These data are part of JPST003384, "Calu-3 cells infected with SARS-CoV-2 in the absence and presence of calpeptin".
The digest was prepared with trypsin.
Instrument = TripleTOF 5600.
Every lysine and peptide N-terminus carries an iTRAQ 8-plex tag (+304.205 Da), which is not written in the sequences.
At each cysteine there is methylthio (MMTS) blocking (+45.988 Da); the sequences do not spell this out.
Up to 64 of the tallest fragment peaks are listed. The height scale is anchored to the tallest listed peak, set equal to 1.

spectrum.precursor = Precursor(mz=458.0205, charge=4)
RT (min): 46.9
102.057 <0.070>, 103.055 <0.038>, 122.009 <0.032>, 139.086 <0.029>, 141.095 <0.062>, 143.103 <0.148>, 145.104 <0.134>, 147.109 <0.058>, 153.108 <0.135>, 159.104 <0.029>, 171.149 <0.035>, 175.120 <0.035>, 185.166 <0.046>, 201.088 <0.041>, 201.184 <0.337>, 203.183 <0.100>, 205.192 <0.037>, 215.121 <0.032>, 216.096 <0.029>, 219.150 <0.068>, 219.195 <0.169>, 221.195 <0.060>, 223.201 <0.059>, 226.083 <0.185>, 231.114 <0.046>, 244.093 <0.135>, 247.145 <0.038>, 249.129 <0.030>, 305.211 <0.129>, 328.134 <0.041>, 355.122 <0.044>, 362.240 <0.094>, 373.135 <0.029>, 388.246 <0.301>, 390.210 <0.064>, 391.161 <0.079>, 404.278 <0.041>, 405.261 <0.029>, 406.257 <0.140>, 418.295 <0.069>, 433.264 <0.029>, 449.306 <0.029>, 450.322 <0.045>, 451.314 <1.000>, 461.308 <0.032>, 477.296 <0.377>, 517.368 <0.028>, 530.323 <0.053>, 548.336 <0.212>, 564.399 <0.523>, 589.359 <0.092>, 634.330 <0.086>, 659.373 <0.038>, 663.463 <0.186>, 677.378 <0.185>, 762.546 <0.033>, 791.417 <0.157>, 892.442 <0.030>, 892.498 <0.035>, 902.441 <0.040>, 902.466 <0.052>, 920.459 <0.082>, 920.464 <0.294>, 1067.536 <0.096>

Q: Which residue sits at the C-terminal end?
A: K = lysine.

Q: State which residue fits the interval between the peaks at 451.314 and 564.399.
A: The difference is 113.085, which corresponds to leucine or isoleucine (L/I), residue mass 113.084.

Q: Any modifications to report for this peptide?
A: None to report.

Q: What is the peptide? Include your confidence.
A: TAAENEFVVLK
How sure: secure, 99%
Other contenders: -

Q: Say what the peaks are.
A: y1 451.31 | y2 564.40 | y3 663.46 | y4 762.55 | b1 406.26 | b2 477.30 | b3 548.34 | b4 677.38 | b5 791.42 | b6 920.46 | b7 1067.54 | b3-H2O 530.32 | b4-H2O 659.37 | b6-H2O 902.44 | a2 449.31 | AE internal 201.09 | EN-CO internal 216.10 | FV-CO internal 219.15 | EN-H2O internal 226.08 | EN internal 244.09 | FV internal 247.15 | ENE-H2O internal 355.12 | ENE internal 373.14 | NEF internal 391.16 | cleaved tag 305.21

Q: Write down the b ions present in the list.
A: b1, b2, b3, b4, b5, b6 and b7.

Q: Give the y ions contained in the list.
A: y1, y2, y3 and y4.